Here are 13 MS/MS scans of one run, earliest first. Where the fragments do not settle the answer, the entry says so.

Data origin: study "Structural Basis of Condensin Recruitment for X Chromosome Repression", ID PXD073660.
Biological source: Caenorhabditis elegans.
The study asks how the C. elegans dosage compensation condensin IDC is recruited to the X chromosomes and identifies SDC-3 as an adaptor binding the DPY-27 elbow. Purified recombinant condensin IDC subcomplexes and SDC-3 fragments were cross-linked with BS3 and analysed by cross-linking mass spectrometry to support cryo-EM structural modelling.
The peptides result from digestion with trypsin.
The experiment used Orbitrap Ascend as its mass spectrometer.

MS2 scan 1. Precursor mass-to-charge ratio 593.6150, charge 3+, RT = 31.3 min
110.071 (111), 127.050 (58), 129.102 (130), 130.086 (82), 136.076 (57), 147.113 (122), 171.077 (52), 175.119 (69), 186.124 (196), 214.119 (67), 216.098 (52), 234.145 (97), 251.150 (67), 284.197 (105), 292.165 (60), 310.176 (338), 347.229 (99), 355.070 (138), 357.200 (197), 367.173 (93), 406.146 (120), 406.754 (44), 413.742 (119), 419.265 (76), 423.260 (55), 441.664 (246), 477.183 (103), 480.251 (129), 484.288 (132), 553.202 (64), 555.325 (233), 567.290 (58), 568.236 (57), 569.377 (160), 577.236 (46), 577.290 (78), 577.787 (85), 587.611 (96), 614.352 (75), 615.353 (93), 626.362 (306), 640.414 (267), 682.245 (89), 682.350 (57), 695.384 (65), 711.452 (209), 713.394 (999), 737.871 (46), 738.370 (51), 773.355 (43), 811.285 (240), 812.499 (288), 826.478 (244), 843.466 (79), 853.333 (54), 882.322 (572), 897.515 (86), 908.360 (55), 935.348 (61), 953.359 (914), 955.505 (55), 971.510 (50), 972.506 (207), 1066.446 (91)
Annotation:
y7 713.394
b8 953.359
b7 882.322
y6 626.362
b7^2 441.664
y8 826.478
b6 811.285
y5 555.325
y7^2 357.200
y4 484.288
y1-H2O 129.102
y1 147.113
b6^2 406.146
y8^2 413.742
immonium H 110.071
b8^2 477.183
y3 347.229
y2 234.145
p-H2O^3 587.611
internal SAAH 367.173
b9 1066.446
b5 682.245
y9 897.515
y1-NH3 130.086
internal HL 251.150
y7-H2O 695.384
b4 553.202
b8-H2O 935.348
b10-H2O^2 568.236
y13^2 682.350
y14-NH3^2 M+1 738.370
b10^2 577.236
y14-NH3^2 737.871
b14^2 773.355
Best hit: [+57.0215]-DDQHEEAALSAAHLSK
Confidence: 35%
Other contenders: DD[+57.0215]QHEEAALSAAHLSK, probability 15%; D[+57.0215]DQHEEAALSAAHLSK, probability 15%
Positional isomers that this scan does not fully resolve.

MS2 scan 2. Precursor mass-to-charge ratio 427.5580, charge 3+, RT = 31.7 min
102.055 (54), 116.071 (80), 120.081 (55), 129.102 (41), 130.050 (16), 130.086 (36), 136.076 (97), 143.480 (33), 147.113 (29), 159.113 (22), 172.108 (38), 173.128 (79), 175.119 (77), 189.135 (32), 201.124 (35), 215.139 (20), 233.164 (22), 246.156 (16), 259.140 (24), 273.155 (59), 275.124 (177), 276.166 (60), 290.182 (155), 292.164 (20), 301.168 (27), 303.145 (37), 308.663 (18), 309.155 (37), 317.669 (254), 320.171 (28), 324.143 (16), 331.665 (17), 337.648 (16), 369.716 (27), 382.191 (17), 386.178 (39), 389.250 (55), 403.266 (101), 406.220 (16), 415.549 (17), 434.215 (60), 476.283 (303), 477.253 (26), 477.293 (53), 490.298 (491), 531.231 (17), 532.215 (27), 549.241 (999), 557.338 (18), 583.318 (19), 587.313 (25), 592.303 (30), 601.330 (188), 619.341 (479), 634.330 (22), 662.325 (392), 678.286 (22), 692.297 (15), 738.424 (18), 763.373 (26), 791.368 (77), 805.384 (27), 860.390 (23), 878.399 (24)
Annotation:
b4 549.241
y4 490.298
y5 619.341
b5 662.325
y5-H2O 601.330
b4^2 275.124
y2 290.182
y3 403.266
immonium Y 136.076
internal SL-CO 173.128
b6 791.368
b3 434.215
y2-NH3 273.155
immonium E 102.055
internal RND 386.178
y1-NH3 172.108
b2-NH3 303.145
internal SL 201.124
y1 189.135
b2 320.171
b4-NH3 532.215
y5-H2O^2 301.168
a6 763.373
b7 878.399
b7-H2O 860.390
a5 634.330
internal LT 215.139
b4-H2O 531.231
b5^2 331.665
a3 406.220
Best hit: YRNDLESLTR[+14.0157]
Confidence: 85%
Theoretical neutral mass: 1279.6521 Da

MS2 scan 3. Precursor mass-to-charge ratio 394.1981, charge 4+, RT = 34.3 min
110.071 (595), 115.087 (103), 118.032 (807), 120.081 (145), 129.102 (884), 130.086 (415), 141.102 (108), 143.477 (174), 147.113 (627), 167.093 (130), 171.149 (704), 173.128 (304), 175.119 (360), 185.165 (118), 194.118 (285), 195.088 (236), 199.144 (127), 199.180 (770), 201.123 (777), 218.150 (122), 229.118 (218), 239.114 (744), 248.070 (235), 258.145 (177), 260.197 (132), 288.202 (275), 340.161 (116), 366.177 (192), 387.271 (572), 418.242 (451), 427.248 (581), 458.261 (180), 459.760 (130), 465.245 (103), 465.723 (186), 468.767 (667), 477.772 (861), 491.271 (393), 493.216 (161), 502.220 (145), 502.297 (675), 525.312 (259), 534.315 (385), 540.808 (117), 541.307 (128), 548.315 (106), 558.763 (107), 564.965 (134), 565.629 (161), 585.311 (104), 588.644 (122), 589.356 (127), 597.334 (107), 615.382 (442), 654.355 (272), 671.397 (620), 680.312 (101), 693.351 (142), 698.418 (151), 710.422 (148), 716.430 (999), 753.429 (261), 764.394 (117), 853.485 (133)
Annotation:
y1-H2O 129.102
y1 147.113
immonium H 110.071
y1-NH3 130.086
b4 458.261
y2-H2O 258.145
y7-H2O^2 493.216
y7^2 502.220
y8^2 558.763
y5 680.312
Best hit: KLSELEH[+57.0215]MC[+57.0215]LEK
Confidence: 30%
Other contenders: KLSELE[+57.0215]HMC[+57.0215]LEK, probability 10%
Positional isomers that this scan does not fully resolve.

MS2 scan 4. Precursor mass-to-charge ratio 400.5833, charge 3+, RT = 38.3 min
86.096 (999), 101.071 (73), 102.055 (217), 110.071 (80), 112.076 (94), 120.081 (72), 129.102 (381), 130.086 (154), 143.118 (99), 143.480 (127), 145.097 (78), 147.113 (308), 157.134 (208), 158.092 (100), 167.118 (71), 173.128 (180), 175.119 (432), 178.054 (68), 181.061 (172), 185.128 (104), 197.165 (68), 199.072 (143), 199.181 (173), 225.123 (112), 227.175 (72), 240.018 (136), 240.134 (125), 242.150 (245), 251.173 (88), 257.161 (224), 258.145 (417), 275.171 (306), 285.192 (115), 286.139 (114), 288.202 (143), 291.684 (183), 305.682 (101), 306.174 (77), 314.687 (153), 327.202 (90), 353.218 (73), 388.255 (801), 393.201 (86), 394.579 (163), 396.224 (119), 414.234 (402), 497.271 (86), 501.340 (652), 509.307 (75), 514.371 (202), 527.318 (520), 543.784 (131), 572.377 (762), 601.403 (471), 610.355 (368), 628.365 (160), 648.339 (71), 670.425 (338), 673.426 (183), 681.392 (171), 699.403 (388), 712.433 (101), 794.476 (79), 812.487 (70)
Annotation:
immonium L/I 86.096
y3 388.255
y5 572.377
y4 501.340
b4 527.318
y2-NH3 258.145
b3 414.234
b6 699.403
y1-H2O 129.102
b5-H2O 610.355
y1 147.113
y2 275.171
internal LQ 242.150
y2-H2O 257.161
immonium E 102.055
internal AL-CO 157.134
y6 673.426
internal LL-CO 199.181
b6-H2O 681.392
p-H2O^3 394.579
b5 628.365
y1-NH3 130.086
b5^2 314.687
b3-H2O 396.224
b2 285.192
internal K[+27.9949]E 286.139
internal AL 185.128
b5-H2O^2 305.682
y4^2 251.173
b7-H2O 794.476
b5-NH3^2 306.174
b4-H2O 509.307
immonium Q 101.071
internal LL 227.175
b7 812.487
Best hit: KK[+27.9949]ELTALLQK
Confidence: 45%
Other contenders: K[+27.9949]KELTALLQK, probability 45%
Positional isomers that this scan does not fully resolve.

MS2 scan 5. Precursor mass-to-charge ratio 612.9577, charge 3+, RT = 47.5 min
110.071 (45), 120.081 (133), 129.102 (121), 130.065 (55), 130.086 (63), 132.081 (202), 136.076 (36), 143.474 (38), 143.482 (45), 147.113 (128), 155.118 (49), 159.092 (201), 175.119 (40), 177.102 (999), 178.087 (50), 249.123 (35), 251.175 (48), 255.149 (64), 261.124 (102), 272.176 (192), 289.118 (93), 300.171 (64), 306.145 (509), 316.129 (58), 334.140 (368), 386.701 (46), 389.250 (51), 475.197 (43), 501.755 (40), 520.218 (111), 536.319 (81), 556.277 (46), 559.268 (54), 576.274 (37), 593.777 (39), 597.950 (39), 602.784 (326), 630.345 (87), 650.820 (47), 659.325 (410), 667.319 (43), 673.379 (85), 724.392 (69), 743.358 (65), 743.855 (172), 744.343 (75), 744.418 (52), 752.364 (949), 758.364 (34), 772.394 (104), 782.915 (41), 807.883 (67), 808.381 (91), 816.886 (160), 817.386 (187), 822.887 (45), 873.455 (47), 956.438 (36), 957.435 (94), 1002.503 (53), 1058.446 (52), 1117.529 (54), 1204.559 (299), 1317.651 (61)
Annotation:
a1 177.102
y12^2 752.364
a2 306.145
y11^2 659.325
b2 334.140
y10^2 602.784
y10 1204.559
immonium W 159.092
internal WL-CO 272.176
y13^2 M+1 817.386
y12-NH3^2 743.855
y13^2 816.886
immonium F 120.081
y1 147.113
y1-H2O 129.102
b3 520.218
y13-NH3^2 808.381
y5 673.379
y4 536.319
y13-H2O^2 807.883
y12-H2O^2 743.358
internal WL 300.171
y1-NH3 130.086
y11 1317.651
b2-H2O 316.129
y9 1117.529
y9^2 559.268
y8 1002.503
y6 744.418
y3 389.250
y7 873.455
immonium H 110.071
y8^2 501.755
y10-H2O^2 593.777
Best hit: [+57.0215]-FEWLSDEEAHFNKK
Confidence: 65%
Other contenders: FE[+57.0215]WLSDEEAHFNKK, probability 10%
Positional isomers that this scan does not fully resolve.

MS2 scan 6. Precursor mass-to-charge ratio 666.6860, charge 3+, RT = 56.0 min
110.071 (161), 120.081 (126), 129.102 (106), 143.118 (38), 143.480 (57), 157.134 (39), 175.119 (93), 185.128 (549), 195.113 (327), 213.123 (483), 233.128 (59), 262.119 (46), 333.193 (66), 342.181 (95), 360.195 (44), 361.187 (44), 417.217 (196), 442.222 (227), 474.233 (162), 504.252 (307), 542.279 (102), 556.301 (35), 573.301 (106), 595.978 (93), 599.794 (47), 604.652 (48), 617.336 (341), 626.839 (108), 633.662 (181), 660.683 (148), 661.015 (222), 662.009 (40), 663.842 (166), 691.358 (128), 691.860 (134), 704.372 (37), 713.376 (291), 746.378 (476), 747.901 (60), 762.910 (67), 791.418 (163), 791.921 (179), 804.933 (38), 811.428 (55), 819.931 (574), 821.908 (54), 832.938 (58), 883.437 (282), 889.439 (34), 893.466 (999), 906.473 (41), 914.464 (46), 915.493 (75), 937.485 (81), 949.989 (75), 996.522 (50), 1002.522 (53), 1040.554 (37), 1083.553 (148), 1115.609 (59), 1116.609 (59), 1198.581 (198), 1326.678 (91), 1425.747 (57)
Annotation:
y17^2 893.466
b16^2 819.931
a2 185.128
b2 213.123
y7 746.378
y6 617.336
b2-H2O 195.113
y5 504.252
y13^2 713.376
y8 883.437
y8^2 442.222
p-NH3^3 661.015
y11 1198.581
b4 417.217
b15^2 M+1 791.921
y12^2 663.842
b15^2 791.418
b5 474.233
immonium H 110.071
p-H2O^3 660.683
y10 1083.553
b13^2 M+1 691.860
b13^2 691.358
immonium F 120.081
b12^2 626.839
b6 573.301
y10^2 542.279
b3-H2O 342.181
y1 175.119
y17^3 595.978
y12 1326.678
b9 915.493
y14^2 762.910
b14^2 747.901
b11 M+1 1116.609
b11 1115.609
y13 1425.747
b10 1002.522
y9 996.522
y11^2 599.794
internal FGG 262.119
internal FGGV 361.187
b3 360.195
y13-H2O^2 704.372
Best hit: [+26.0157]-VSFGGVVKDSLHELSGGQR
Confidence: 65%

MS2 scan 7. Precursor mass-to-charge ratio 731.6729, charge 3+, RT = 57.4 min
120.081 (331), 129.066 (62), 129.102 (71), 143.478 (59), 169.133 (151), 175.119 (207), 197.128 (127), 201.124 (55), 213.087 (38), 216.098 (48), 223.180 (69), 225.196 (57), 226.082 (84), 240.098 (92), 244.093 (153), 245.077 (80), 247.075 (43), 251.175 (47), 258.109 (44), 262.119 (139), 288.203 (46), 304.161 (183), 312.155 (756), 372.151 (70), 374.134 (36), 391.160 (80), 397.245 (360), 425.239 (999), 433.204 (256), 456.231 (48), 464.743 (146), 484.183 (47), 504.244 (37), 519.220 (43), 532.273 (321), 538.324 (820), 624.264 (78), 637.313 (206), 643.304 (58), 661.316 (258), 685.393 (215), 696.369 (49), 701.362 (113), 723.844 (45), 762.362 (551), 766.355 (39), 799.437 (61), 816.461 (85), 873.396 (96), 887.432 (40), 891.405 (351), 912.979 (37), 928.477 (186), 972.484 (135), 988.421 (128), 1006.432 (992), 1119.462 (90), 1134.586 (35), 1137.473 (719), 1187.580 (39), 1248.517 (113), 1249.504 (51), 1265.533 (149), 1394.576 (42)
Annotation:
b4 425.239
y8 1006.432
b5 538.324
b3 312.155
y9 1137.473
y6 762.362
a4 397.245
y7 891.405
immonium F 120.081
y4 532.273
y5 661.316
y3 433.204
b6 685.393
y1 175.119
b8 928.477
y2 304.161
internal NE 244.093
a2 169.133
y10 1265.533
internal FN 262.119
y8-H2O 988.421
b2 197.128
y7-H2O 873.396
internal EQ-H2O 240.098
y9-H2O 1119.462
internal NE-H2O 226.082
internal FNE 391.160
internal DE 245.077
y10-H2O^2 624.264
internal NEQ 372.151
b7 799.437
y5-H2O 643.304
internal NE-CO 216.098
internal EQ 258.109
internal MD 247.075
internal FNEQ 519.220
y11 1394.576
b10 1187.580
internal LFNE 504.244
Best hit: [+26.0157]-VADILFNEQMDETEVEER
Confidence: 90%
Theoretical neutral mass: 2191.9943 Da

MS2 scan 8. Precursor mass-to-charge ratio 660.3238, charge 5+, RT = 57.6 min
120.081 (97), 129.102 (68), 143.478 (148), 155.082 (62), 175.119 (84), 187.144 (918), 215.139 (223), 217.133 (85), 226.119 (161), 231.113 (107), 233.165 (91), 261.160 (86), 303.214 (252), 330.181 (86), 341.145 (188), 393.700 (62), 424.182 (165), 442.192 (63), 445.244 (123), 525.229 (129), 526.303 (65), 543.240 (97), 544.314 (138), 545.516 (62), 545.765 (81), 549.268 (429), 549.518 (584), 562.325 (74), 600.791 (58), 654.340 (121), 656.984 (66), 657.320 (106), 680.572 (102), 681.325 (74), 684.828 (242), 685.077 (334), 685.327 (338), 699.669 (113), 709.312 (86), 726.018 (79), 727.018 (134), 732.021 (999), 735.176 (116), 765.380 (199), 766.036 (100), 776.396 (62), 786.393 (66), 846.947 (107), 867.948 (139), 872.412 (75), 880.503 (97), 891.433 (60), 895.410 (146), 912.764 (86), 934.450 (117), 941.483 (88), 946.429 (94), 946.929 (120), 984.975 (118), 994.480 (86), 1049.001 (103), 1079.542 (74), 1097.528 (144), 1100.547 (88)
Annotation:
y19^3 732.021
a2 187.144
y2 303.214
b2 215.139
internal PQD 341.145
internal PQ 226.119
y7 895.410
y19^2 1097.528
b5-H2O 544.314
b4-H2O 445.244
y16^2 984.975
y15^2 934.450
y18^3 699.669
y16^3 M+1 657.320
y18^2 1049.001
internal PQDTT 543.240
immonium F 120.081
internal IF-CO 233.165
y24^3 912.764
y5 709.312
internal IF 261.160
y8 994.480
y1 175.119
b5 562.325
y16^3 656.984
internal PQDT 442.192
y12^2 776.396
internal PG 155.082
Best hit: TIFTVPQDTTPGATSNDLH[+57.0215]HLVSVMC[+57.0215]DKR
Confidence: 20%
Other contenders: TIFTVPQDTTPGATSNDLHH[+57.0215]LVSVMC[+57.0215]DKR, probability 20%
Positional isomers that this scan does not fully resolve.

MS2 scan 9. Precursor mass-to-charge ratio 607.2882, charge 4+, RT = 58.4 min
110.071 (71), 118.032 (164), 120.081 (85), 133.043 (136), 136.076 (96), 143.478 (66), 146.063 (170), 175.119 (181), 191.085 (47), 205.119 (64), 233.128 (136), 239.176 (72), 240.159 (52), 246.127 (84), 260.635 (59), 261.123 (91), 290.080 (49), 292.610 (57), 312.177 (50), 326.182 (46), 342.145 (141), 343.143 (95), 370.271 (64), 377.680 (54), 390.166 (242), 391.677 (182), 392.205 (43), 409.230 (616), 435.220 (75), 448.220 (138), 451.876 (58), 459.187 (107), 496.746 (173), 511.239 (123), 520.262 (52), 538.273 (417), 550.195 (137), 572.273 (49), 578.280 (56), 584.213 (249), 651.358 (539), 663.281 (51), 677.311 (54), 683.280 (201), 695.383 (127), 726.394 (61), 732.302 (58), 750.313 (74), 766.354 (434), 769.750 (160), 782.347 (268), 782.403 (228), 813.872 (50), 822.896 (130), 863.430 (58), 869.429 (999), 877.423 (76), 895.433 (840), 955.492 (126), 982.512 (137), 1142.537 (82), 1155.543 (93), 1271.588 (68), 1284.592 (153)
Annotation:
y7 869.429
b8 895.433
y3 409.230
y5 651.358
y12^2 766.354
y4 538.273
b7 782.347
b5 584.213
internal PYE 390.166
y6 782.403
b6 683.280
b7^2 391.677
y1 175.119
b9^2 496.746
a1 146.063
b11 1284.592
b6^2 342.145
b8^2 448.220
internal PYEC[+57.0215] 550.195
y8 982.512
immonium C(cam) 133.043
internal PY-CO 233.128
y13^2 822.896
y12^3 511.239
immonium Y 136.076
b10 1155.543
internal PY 261.123
y9 1142.537
b8-H2O 877.423
y7^2 435.220
internal PYEC[+57.0215]IS 750.313
immonium H 110.071
y10 1271.588
y3^2 205.119
y4-H2O^2 260.635
y14-H2O^2 863.430
b5^2 292.610
b10^2 578.280
y4-H2O 520.262
internal PYEC[+57.0215]I 663.281
y2 312.177
b14-H2O^2 813.872
internal EC[+57.0215] 290.080
y5^2 326.182
y3-NH3 392.205
Best hit: [+26.0157]-M[+15.9949]TDGHVVLPYEC[+57.0215]ISMIEPHR
Confidence: 45%

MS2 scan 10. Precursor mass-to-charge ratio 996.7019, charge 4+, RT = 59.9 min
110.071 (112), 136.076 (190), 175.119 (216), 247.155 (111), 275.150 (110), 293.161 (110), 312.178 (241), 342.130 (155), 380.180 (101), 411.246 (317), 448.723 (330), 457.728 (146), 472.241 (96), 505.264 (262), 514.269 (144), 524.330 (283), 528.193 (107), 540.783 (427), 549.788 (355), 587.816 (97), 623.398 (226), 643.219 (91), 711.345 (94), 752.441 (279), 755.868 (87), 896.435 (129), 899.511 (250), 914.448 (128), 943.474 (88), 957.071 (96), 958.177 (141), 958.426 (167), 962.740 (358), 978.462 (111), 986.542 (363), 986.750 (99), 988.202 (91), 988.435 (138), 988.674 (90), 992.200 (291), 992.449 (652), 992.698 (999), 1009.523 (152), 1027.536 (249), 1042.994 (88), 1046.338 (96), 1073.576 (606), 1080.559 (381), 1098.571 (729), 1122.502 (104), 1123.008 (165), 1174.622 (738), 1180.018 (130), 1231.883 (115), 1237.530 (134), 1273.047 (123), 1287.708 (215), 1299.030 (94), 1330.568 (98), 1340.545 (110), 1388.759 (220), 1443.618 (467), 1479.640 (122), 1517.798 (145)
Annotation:
p-NH3^4 M+1 992.698
y10 1174.622
b9 1098.571
p-NH3^4 992.449
y9 1073.576
y24^2 1443.618
b9-H2O^2 540.783
b9-H2O 1080.559
y8 986.542
y24^3 962.740
b9^2 549.788
b7-H2O^2 448.723
y3 411.246
p-H2O^4 992.200
y4 524.330
y6 752.441
b8-H2O^2 505.264
y7 899.511
b8 1027.536
y2 312.178
y5 623.398
y12 1388.759
y1 175.119
y11 1287.708
immonium Y 136.076
y18^2 M+1 1123.008
internal PED 342.130
b8-H2O 1009.523
b7^2 457.728
y13 1517.798
b8^2 514.269
y20^2 1237.530
y19^2 1180.018
b7-H2O 896.435
b7 914.448
y21^2 1273.047
immonium H 110.071
y16^2 978.462
b2 293.161
b22-NH3^2 1340.545
b2-H2O 275.150
internal PEDAD 528.193
y18^2 1122.502
y22^2 1330.568
y10^2 587.816
b12-H2O^2 711.345
internal PEDADD 643.219
b13^2 755.868
Best hit: [+42.0106]-LHQNLHELAPEDADDC[+57.0215]QDC[+57.0215]YETLTSSFEVIVHR
Confidence: 75%

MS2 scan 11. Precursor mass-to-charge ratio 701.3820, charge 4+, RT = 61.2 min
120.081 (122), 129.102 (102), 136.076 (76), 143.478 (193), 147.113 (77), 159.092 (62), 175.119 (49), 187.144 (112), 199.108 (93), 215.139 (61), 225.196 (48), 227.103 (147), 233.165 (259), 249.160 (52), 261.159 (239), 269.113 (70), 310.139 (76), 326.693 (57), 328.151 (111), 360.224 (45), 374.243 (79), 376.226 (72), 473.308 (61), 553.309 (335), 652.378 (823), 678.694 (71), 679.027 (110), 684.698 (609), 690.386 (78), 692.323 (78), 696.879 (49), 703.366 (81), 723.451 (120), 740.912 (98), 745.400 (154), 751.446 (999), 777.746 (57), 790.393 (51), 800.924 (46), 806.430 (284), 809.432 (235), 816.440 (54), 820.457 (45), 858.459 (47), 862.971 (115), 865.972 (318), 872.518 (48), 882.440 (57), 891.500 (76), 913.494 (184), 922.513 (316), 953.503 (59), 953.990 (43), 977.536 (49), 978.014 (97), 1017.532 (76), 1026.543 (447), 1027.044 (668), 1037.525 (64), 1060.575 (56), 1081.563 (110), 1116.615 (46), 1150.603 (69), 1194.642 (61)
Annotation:
b7 751.446
b6 652.378
y18^2 M+1 1027.044
y18^3 684.698
y18^2 1026.543
b5 553.309
y14^2 806.430
y2 261.159
y16^2 913.494
internal PE 227.103
a7 723.451
y15^2 862.971
internal TI-CO 187.144
internal PET 328.151
y10 1081.563
y1-H2O 129.102
y13^2 740.912
y17^2 978.014
internal PE-CO 199.108
y6 703.366
y12^2 690.386
y1 147.113
internal PET-H2O 310.139
y18-H2O^2 1017.532
b7^2 376.226
y11 1194.642
internal TI 215.139
y4 473.308
y8 953.503
b6^2 326.693
b10-H2O 1060.575
y7 816.440
p-H2O^4 696.879
b3-H2O^2 175.119
b9 977.536
y20-H2O^2 1116.615
y3 360.224
Best hit: IRPADVVPETIMTK[+57.0215]IGAHIDDIVNK
Confidence: 90%
Theoretical neutral mass: 2801.5109 Da

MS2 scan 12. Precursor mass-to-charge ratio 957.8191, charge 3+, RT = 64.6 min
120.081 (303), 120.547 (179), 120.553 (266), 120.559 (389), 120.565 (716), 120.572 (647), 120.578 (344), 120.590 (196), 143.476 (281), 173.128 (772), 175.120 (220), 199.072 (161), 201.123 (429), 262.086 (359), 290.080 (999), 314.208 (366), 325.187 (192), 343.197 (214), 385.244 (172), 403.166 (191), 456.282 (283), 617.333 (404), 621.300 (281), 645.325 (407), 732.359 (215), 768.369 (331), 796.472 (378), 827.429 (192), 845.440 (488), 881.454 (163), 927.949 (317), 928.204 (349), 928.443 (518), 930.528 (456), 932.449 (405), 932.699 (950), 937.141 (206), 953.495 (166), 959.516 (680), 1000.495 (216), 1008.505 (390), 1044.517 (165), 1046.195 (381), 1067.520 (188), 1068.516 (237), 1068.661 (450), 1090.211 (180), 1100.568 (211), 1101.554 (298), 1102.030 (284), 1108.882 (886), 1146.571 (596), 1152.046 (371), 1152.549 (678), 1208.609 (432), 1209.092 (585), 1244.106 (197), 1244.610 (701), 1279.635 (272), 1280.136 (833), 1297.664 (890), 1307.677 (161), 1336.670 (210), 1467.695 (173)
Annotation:
a2 173.128
y20^2 M+1 1152.549
y21^2 1208.609
b2 201.123
y20^2 1152.046
b3 314.208
y6 768.369
immonium F 120.081
b5 456.282
y5 621.300
y23^2 1279.635
y9 M+1 1068.516
y22^2 1244.106
y9 1067.520
b4 385.244
y7 881.454
Best hit: SLIAALTDIQIEHGDQVDALFSWNSK
Confidence: 90%
Theoretical neutral mass: 2870.4450 Da

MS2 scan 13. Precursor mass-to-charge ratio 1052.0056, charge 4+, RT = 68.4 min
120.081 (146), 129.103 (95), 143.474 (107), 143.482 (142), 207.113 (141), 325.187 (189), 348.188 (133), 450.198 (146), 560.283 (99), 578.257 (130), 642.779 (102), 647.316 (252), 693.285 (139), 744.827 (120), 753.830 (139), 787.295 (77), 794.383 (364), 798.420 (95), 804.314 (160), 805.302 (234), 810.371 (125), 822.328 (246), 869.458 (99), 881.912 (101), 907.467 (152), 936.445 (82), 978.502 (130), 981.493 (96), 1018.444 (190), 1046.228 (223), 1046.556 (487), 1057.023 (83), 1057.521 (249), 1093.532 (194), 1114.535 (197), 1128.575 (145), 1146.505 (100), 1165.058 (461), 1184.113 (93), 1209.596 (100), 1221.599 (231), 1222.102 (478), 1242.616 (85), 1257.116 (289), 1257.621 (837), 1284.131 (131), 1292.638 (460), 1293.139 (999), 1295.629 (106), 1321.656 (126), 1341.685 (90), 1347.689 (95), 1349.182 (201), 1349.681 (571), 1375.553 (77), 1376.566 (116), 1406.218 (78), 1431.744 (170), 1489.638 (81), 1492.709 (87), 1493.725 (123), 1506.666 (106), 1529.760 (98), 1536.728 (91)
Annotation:
b7 822.328
b7-NH3 805.302
b9 1018.444
b7-H2O 804.314
b4 450.198
immonium F 120.081
a2 207.113
b6 693.285
b5 578.257
b12-H2O M+1 1376.566
b13 1506.666
b10 1146.505
b13-NH3 1489.638
b12-H2O 1375.553
Best hit: SFNTQDEPVQC[+57.0215]SLIAALTDIQIEHGDQVDALFSWNSK[+27.9949]
Confidence: 25%
Other contenders: SFNTQDEPVQC[+57.0215]SLIAALTDIQIEHGDQVDALFS[+27.9949]WNSK, probability 5%; SFNTQDEPVQC[+57.0215]SLIAALT[+27.9949]DIQIEHGDQVDALFSWNSK, probability 5%
Positional isomers that this scan does not fully resolve.